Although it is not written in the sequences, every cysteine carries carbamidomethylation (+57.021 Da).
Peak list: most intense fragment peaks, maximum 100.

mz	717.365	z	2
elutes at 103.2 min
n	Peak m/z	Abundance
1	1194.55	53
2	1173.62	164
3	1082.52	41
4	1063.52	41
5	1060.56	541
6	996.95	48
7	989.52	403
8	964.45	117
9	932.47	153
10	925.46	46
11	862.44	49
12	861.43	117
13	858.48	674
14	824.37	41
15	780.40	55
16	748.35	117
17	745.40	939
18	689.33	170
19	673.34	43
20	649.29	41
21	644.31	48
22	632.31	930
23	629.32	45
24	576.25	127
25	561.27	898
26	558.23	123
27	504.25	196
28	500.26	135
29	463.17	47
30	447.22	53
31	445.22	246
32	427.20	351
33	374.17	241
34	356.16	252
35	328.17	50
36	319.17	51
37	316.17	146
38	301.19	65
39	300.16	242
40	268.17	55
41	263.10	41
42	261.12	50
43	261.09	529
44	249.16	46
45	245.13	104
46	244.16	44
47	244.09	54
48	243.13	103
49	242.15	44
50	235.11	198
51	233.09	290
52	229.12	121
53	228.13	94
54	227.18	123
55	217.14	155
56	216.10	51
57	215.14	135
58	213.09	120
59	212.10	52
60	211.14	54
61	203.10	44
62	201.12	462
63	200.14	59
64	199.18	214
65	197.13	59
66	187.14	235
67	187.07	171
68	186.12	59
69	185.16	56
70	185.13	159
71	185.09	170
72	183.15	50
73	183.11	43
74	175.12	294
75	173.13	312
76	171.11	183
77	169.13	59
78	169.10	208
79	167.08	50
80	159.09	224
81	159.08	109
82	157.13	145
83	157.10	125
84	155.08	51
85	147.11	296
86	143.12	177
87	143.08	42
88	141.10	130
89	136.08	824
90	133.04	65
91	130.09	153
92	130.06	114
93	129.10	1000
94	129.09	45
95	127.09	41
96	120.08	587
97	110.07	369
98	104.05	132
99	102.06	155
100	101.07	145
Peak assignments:
175.12 → y_1
319.17 → y_3
504.25 → y_5
561.27 → y_6
632.31 → y_7
745.40 → y_8
858.48 → y_9
989.52 → y_10
1060.56 → y_11
261.09 → b_2
374.17 → b_3
445.22 → b_4
576.25 → b_5
689.33 → b_6
356.16 → b_3-H2O
427.20 → b_4-H2O
102.06 → a_1
233.09 → a_2
157.13 → int IA-CO
185.13 → int IA
199.18 → int LL-CO
217.14 → int MI-CO
227.18 → int LL
242.15 → int LAG
245.13 → int MI
316.17 → int MIA
101.07 → imm. Q
104.05 → imm. M
First choice: EMIAMLLAGGQGSR (confidence 0.99)
Mods: none
Bond coverage: 10 of 13
Neutral mass: 1432.715 Da
Residues whose order the peaks leave open: E1-M2, G10-Q11, G12-S13

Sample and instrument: Cleaved with trypsin.